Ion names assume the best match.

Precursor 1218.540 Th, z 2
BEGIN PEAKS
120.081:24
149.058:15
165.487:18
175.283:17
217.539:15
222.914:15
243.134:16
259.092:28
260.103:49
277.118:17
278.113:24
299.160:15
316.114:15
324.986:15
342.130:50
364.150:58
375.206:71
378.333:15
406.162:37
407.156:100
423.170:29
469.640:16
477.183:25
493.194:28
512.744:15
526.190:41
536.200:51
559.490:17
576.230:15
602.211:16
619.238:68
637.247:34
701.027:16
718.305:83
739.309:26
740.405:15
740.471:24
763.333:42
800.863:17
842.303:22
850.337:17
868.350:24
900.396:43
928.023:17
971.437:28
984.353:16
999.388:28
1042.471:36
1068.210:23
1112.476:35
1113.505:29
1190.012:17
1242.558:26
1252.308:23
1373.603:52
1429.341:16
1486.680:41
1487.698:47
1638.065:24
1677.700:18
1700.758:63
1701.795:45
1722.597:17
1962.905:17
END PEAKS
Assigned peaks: 120.08: imm(F); 259.09: int(EE); 260.10: b2-H2O; 277.12: int(FE); 278.11: b2; 375.21: y3; 406.16: int(FEE); 407.16: b3; 536.20: b4; 619.24: b5-H2O; 637.25: b5; 718.31: b6-H2O; 763.33: y7; 900.40: y8; 971.44: y9; 1042.47: y10; 1113.51: y11; 1242.56: y12; 1373.60: y13; 1486.68: y14; 1700.76: y16
Proposed sequence: (carb)-SFEETVDVLMEAAAHGESDPMK
Match confidence: 0.99
Chemical formula: C102H158N26O39S2

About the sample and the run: Organism(s): Homo sapiens. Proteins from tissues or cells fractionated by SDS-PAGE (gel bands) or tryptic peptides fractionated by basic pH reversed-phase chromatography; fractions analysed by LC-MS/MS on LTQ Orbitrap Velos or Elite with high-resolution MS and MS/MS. Conditions of this sample: clinical group: histologically normal; time: adult; material: monocytes; extract: basic reversed-phase peptide fractionation; method: basic reversed-phase fractionation, LTQ Orbitrap Elite; fraction: 08. For these spectra the fragmentation method was HCD.